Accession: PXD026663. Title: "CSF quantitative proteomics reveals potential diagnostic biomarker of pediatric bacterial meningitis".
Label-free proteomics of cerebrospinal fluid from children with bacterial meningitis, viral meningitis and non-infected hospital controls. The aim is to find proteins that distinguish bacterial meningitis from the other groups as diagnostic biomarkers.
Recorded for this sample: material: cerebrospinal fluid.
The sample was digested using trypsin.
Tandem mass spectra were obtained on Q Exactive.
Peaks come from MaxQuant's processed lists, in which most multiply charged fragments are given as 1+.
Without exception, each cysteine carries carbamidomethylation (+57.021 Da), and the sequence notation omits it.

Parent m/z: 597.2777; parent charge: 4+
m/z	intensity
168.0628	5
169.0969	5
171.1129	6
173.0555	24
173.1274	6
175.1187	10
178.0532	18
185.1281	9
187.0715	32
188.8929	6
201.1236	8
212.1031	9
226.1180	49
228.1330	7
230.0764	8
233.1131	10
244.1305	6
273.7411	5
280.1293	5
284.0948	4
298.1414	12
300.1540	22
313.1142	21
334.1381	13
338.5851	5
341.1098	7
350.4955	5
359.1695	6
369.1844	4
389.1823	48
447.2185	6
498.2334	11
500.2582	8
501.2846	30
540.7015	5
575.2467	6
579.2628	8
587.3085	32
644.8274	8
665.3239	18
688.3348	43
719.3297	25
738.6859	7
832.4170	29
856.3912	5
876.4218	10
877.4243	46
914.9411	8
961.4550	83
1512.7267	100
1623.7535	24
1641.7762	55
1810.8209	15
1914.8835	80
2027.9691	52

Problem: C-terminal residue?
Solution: Arginine (R).

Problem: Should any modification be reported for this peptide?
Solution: No modifications to list.

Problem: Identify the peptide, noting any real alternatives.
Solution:
  GDGELSWEHSDGDIFRQPANR (very high)

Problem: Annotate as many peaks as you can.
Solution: 169.0969 is int. PA | 173.0555 is b(2) | 173.1274 is int. LS-28 | 175.1187 is y(1) | 187.0715 is int. GE | 201.1236 is int. LS | 226.1180 is int. QP | 230.0764 is b(3) | 300.1540 is int. GEL | 341.1098 is b(4)-18 | 501.2846 is y(8)^2 | 587.3085 is y(10)^2 | 644.8274 is y(11)^2 | 688.3348 is y(12)^2 | 738.6859 is y(19)^3 | 1512.7267 is y(13) | 1623.7535 is y(14)-18 | 1641.7762 is y(14) | 1810.8209 is y(15)-17 | 1914.8835 is y(16) | 2027.9691 is y(17)

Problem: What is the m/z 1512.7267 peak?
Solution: m/z 1512.7267: y(13), the last 13 residues (HSDGDIFRQPANR), charge 1+.

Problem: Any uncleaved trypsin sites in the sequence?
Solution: The enzyme failed to cut after R16, giving a count of 1.